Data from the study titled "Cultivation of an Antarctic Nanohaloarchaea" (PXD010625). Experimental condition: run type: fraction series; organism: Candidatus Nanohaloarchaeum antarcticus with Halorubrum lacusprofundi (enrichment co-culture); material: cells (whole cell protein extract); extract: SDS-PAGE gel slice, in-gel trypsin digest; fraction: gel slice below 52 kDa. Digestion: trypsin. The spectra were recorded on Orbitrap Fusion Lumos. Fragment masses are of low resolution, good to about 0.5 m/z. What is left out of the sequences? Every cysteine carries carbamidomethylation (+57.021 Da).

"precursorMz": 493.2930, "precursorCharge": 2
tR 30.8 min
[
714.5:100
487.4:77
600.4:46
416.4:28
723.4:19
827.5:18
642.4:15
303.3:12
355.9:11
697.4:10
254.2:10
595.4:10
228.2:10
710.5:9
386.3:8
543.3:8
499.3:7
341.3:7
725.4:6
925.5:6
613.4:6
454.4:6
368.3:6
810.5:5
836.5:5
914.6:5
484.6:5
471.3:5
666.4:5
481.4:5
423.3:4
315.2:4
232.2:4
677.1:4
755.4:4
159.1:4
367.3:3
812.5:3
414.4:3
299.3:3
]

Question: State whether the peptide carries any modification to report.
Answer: No modifications to list.

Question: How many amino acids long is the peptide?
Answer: Peptide length = 10 residues.

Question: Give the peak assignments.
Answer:
m/z 232.2: y2
m/z 303.3: y3
m/z 416.4: y4
m/z 487.4: y5
m/z 600.4: y6
m/z 714.5: y7
m/z 827.5: y8
m/z 414.4: y8^2
m/z 914.6: y9
m/z 159.1: b2
m/z 386.3: b4
m/z 499.3: b5
m/z 697.4: y7-17
m/z 810.5: y8-17
m/z 254.2: b3-18
m/z 368.3: b4-18
m/z 481.4: b5-18
m/z 666.4: b7-17
m/z 471.3: a5

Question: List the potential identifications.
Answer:
1) ASINLALAGR, near certain

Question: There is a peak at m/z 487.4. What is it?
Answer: m/z 487.4, ion y5, the last 5 residues (ALAGR), charge 1+.

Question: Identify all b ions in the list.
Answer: b2, b4 and b5.